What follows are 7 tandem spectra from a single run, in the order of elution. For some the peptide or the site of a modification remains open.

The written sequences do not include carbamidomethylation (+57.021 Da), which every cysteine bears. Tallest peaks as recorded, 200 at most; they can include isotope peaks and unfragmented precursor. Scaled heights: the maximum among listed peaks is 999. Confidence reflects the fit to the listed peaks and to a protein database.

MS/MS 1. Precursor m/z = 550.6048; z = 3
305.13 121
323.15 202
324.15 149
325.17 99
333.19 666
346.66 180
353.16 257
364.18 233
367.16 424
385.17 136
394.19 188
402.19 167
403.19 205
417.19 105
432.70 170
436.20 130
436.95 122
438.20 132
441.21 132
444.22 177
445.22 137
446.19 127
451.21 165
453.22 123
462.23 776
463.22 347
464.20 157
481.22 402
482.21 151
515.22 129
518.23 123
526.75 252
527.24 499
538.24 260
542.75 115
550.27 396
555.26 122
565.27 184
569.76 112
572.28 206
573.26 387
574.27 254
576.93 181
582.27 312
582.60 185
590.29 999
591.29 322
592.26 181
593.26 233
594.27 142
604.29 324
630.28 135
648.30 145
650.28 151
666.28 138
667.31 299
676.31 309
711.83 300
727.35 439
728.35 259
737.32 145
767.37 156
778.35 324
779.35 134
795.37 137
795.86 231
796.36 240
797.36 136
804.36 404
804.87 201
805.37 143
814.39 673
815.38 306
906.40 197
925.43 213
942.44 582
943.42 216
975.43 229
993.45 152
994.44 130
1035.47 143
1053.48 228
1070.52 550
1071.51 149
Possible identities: none found

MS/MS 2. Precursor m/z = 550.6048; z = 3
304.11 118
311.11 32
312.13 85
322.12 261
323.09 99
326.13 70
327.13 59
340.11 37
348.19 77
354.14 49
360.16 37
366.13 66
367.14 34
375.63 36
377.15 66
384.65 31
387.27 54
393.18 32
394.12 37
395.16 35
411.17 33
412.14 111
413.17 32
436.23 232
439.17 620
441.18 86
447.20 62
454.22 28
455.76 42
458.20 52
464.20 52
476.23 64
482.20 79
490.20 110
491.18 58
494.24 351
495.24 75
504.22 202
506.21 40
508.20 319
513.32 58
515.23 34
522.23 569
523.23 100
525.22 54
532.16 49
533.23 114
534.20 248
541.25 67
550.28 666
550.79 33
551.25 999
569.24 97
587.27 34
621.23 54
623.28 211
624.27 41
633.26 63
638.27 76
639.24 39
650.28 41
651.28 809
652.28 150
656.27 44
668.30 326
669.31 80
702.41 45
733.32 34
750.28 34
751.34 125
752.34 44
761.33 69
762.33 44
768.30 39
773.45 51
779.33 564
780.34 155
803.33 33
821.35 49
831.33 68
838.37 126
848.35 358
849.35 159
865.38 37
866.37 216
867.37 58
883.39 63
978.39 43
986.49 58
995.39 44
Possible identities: {"MGLYGQACPSVTSLR(+10)": "very low, 35%", "RSWSISLPSNNCTK": "very low, 20%"}
Peak assignments (first sequence): [(447.20, "b4-H2O"), (494.24, "a5"), (495.24, "a5 isotope"), (504.22, "b5-H2O"), (522.23, "b5"), (523.23, "b5 isotope"), (633.26, "b6-NH3"), (650.28, "b6"), (978.39, "b9")]

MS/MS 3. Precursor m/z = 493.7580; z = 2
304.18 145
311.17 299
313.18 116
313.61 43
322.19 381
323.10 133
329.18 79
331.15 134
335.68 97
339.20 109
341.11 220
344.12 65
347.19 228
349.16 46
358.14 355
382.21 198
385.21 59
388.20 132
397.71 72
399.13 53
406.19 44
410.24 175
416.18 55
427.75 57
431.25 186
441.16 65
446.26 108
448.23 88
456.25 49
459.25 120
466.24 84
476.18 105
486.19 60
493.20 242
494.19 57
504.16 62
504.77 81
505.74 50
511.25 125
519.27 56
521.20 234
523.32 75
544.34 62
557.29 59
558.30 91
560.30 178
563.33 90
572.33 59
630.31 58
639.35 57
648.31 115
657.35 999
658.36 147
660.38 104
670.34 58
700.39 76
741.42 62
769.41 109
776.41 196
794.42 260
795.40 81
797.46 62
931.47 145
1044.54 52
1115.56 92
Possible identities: {"R(+10)TAGDHPGR(+10)": "very low, 30%"}
Peak assignments: [(322.19, "b3-NH3"), (339.20, "b3"), (459.25, "y4-NH3"), (511.25, "b5"), (630.31, "b6-H2O"), (648.31, "b6")]

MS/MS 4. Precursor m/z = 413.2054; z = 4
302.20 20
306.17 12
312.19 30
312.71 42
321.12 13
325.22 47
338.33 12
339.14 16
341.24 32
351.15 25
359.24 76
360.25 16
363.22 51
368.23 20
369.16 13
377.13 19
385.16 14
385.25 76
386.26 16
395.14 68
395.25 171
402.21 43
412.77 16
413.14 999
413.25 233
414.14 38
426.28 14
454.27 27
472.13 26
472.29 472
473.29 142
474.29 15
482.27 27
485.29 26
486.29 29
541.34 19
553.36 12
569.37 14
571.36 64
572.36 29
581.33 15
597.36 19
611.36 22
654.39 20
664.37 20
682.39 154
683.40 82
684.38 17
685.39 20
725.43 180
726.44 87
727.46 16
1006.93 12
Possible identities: no peptide assigned

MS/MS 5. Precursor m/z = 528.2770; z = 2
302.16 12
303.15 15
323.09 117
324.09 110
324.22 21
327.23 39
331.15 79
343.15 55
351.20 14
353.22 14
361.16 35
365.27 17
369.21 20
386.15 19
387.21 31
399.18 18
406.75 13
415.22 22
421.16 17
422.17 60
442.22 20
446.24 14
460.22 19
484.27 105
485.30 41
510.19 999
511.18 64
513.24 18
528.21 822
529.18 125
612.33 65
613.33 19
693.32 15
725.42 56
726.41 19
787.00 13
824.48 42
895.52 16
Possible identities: {"CAVLSCLPK(+8)": "high, 90%"}
Monoisotopic mass: 1054.5395 Da | Matched intensity: 11% | From protein: Beta-defensin 103 (DEFB103A, P81534)
Peak assignments: [(303.15, "a3"), (331.15, "b3"), (365.27, "y3"), (513.24, "b5-H2O"), (612.33, "y5"), (613.33, "y5 isotope"), (725.42, "y6"), (726.41, "y6 isotope"), (824.48, "y7"), (895.52, "y8")]

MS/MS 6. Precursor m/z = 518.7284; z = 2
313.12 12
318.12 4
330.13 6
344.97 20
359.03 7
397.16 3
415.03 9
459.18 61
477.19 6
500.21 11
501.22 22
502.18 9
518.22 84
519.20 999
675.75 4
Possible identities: unknown

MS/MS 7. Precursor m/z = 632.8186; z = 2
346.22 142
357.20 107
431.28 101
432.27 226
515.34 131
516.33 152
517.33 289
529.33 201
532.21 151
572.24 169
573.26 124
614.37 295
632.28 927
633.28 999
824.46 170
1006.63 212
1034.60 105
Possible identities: {"DDSTLSER(+10)R(+10)R(+10)": "very low, 30%"}
Peak assignments: [(517.33, "y3"), (532.21, "b5"), (1034.60, "y8")]

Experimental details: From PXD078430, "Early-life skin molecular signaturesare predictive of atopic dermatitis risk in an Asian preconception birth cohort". Sample origin: Homo sapiens. Recorded for this sample: material: skin tape strip (antecubital fossa); time: week 1. The proteins were cleaved with trypsin. The instrument in this experiment was Orbitrap Eclipse; ions were fragmented by HCD.